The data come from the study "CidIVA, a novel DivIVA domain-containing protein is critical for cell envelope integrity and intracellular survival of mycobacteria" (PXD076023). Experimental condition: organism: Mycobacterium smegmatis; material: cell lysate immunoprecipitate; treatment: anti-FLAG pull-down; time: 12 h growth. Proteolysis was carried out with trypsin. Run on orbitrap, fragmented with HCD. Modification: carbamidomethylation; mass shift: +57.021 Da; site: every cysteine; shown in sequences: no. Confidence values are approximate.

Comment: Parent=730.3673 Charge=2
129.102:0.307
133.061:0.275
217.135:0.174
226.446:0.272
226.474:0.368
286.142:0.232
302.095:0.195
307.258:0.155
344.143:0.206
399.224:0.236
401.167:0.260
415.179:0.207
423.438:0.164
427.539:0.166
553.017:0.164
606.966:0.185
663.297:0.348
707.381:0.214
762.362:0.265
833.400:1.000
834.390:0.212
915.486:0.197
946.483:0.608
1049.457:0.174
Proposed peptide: IGDEVIAVADDNTK (good)
PTMs: none
Bond coverage: 6 of 13
Measured neutral mass: 1458.720 Da
Order not fixed by the main ion series: I1-D3, A9-K14
Ions assigned:
| m/z | ion |
|---|---|
| 663.297 | y6 |
| 762.362 | y7 |
| 833.400 | y8 |
| 946.483 | y9 |
| 286.142 | b3 |
| 415.179 | b4 |
| 129.102 | y1-H2O |
| 344.143 | int(DEV) |
| 401.167 | int(GDEV) |